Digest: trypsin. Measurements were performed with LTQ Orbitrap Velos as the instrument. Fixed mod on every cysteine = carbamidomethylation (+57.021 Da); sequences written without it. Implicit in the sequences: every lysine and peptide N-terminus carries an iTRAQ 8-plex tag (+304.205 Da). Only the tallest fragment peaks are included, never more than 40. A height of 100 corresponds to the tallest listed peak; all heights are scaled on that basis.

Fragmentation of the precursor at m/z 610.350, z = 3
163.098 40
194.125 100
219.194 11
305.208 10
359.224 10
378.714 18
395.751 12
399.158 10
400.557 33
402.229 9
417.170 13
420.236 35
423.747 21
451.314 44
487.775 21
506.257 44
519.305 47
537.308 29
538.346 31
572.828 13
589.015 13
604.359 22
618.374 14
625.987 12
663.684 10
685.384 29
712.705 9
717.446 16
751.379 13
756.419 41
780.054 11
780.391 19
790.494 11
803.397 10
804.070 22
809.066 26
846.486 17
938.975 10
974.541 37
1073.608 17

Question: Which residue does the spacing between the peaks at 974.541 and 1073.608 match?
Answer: Peak-to-peak difference 99.067; matches valine (V), residue mass 99.068.

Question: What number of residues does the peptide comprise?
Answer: Peptide length = 11 residues.

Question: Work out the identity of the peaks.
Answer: 451.314 y1, 538.346 y2, 685.384 y3, 756.419 y4, 378.714 y4(2+), 604.359 b3, 717.446 b4, 846.486 b5, 974.541 b6, 1073.608 b7, 589.015 parent-CH4SO(3+)

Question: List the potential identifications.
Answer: EAVLEQVAM[Oxidation]SK (confidence 99%)

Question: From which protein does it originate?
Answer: ER membrane protein complex subunit 1 (PHATR_43900, B5Y4Q1), residues 487 to 497.